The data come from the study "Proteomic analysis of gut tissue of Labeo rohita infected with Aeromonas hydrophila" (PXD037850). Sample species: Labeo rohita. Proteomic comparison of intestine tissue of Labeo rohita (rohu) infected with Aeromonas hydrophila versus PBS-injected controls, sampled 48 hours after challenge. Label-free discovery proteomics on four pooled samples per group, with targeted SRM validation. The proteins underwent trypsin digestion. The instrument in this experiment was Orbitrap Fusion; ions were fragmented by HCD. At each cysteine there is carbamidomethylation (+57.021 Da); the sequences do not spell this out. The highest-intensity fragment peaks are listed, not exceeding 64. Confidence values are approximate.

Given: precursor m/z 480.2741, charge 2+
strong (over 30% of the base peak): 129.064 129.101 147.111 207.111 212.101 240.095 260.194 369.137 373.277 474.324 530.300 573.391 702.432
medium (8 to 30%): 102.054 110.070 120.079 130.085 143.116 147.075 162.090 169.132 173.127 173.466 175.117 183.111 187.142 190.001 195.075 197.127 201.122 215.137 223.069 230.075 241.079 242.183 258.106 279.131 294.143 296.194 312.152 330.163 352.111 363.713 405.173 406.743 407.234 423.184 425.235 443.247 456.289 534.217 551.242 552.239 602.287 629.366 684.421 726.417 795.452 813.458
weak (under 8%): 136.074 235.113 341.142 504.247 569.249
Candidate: EQEVTLLK
Estimated confidence: 0.99
PTMs: none
Monoisotopic mass: 958.5335 Da
Precursor mass error: +0.1 ppm
Intensity explained: 57%
Protein: Myosin-11-like isoform X1 (ROHU_015601, A0A498NNZ3)
Protein positions: 1049-1056
Organism: Labeo rohita
Measured neutral mass: 958.534 Da
Residues the ladder does not order: E1-Q2
Fragment ions:
102.05	a1
129.10	y1-H2O
130.09	y1-NH3
147.11	y1
173.13	VT-CO internal
183.11	VT-H2O internal
187.14	TL-CO internal
197.13	TL-H2O internal
201.12	VT internal
215.14	TL internal
240.10	b2-H2O
241.08	b2-NH3
242.18	y2-H2O
258.11	b2
260.19	y2
312.15	EVT-H2O internal
330.16	EVT internal
369.14	b3-H2O
373.28	y3
406.74	y7-H2O²⁺
407.23	y7-NH3²⁺
443.25	EVTL internal
474.32	y4
569.25	b5-H2O
573.39	y5
684.42	y6-H2O
702.43	y6
813.46	y7-NH3